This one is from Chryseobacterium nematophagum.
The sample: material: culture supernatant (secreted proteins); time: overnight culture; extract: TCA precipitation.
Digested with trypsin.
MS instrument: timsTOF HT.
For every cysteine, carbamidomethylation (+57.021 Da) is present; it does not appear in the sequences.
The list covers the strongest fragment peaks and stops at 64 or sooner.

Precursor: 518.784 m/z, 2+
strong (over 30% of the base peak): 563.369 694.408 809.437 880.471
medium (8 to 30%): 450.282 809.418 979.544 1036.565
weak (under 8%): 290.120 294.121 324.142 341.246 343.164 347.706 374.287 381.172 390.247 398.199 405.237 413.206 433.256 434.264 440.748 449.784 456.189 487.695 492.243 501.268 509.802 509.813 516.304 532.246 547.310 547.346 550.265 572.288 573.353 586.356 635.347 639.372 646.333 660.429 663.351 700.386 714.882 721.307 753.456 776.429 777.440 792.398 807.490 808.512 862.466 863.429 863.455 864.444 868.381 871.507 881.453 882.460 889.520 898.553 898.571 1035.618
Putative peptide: GVADMLFKR
Match confidence: 99%
PTMs: none; Molecular formula: C46H77N13O12S; Intensity explained: 62%; Backbone bonds with an ion: 7 of 8; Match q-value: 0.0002; Species: Chryseobacterium nematophagum; Neutral mass: 1035.553 Da; Stretches of unproven order: F7-K8
Explained peaks: 343.164 (b4+), 347.706 (y5++), 433.256 (y3-NH3+), 450.282 (y3+), 456.189 (b5-H2O+), 563.369 (y4+), 694.408 (y5+), 792.398 (y6-NH3+), 809.437 (y6+), 862.466 (b8+), 863.455 (y7-NH3+), 880.471 (y7+), 979.544 (y8+), 1036.565 (precursor+)